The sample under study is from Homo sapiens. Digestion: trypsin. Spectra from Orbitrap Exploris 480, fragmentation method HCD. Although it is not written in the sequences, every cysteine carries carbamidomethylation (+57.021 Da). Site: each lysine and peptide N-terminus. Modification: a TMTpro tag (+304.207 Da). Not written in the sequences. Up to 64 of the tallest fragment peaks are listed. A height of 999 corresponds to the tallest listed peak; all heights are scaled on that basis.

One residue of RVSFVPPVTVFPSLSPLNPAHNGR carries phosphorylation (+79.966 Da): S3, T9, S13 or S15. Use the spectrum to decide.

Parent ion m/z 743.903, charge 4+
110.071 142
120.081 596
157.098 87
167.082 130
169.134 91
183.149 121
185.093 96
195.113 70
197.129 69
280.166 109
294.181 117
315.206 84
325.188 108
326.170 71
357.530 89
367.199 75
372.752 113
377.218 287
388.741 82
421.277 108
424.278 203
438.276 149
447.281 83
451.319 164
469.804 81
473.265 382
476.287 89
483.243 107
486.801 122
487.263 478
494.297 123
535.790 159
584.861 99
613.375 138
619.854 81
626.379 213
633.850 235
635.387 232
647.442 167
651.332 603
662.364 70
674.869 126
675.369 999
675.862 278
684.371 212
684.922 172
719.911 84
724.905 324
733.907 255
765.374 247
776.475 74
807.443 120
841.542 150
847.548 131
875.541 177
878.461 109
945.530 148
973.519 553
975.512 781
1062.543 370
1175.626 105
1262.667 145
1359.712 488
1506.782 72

The modification is on S3: RVS(+79.97)FVPPVTVFPSLSPLNPAHNGR. b5²⁺ at 487.263, b8²⁺ at 633.850 and b5 at 973.519 can be explained by S3 but not by T9. There is a fit between b5²⁺ at 487.263, b5 at 973.519 and y13 at 1359.712 and S3, and none between b5²⁺ at 487.263, b5 at 973.519 and y13 at 1359.712 and S13. Checked against b5²⁺ at 487.263, b5 at 973.519 and y13 at 1359.712: S3 fits, no fit for S15.

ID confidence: confident, 99%
Peaks accounted for: 675.369 b9-H2O²⁺, 975.512 y9, 651.332 y6, 120.081 F immonium, 973.519 b5, 1359.712 y13, 487.263 b5²⁺, 1062.543 y10, 724.905 b10-H2O²⁺, 675.862 b9-NH3²⁺, 733.907 b10²⁺, 765.374 y7, 633.850 b8²⁺, 635.387 b9-H3PO4²⁺, 684.371 b9²⁺, 875.541 b5-H3PO4, 684.922 b10-H3PO4²⁺, 535.790 b6²⁺, 438.276 b5-H3PO4²⁺, 945.530 a5, 1262.667 y12, 110.071 H immonium, 167.082 int PS-H2O, 494.297 int PPVTV, 486.801 b6-H3PO4²⁺, 807.443 b11²⁺, 294.181 int VPP, 878.461 y8, 325.188 int PLN, 483.243 y4, 1175.626 y11, 584.861 b8-H3PO4²⁺, 185.093 int PS, 169.134 int VP-CO, 157.098 int PS-CO, 315.206 b3-H3PO4²⁺, 388.741 b4-H3PO4²⁺, 776.475 b4-H3PO4, 1506.782 y14, 326.170 y6²⁺, 195.113 int PP, 197.129 int VP